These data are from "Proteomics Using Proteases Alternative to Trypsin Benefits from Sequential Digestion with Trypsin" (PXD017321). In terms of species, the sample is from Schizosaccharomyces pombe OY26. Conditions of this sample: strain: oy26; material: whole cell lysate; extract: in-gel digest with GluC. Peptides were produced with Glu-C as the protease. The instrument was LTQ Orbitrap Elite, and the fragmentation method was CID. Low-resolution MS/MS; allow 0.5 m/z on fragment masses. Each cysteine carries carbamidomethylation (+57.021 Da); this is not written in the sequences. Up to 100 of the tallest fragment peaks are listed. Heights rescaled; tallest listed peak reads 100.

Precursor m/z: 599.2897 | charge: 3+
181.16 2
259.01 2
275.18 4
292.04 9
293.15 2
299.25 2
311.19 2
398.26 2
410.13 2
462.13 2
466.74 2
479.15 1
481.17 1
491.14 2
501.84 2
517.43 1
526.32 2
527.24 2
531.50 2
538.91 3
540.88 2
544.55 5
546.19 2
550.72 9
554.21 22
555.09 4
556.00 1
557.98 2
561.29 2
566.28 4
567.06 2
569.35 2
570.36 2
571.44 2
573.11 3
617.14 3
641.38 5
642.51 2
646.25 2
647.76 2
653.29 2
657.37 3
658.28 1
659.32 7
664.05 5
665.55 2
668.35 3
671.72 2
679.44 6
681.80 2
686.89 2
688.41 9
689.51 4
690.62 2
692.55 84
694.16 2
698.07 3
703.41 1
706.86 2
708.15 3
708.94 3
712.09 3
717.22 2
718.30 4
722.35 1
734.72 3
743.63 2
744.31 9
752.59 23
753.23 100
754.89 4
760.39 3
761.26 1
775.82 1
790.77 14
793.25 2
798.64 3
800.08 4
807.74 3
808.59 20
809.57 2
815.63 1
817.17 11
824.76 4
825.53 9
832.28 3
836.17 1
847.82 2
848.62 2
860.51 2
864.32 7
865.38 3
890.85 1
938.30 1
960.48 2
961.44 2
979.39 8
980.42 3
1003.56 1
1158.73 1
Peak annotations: 259.01 is y2-H2O; 292.04 is b2; 466.74 is b8++; 550.72 is b14+++; 554.21 is y9++; 744.31 is y13-NH3++ or y13-H2O++; 753.23 is y13++; 760.39 is b13++; 793.25 is y6; 817.17 is y14++; 864.32 is y7; 865.38 is y7 isotope; 979.39 is y8; 980.42 is y8 isotope
Possible identities:
1. YQAQVVKN(+0.98)AKVCEEE [0.98]
Modified residues: deamidation on N8; Elemental formula: C76H122N20O28S; Share of listed intensity explained: 35%; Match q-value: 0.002; Protein: Probable serine hydroxymethyltransferase, cytosolic (SPAC24C9.12c, O13972); Location: 312-326; Protein's organism: Schizosaccharomyces pombe; Measured neutral mass: 1794.847 Da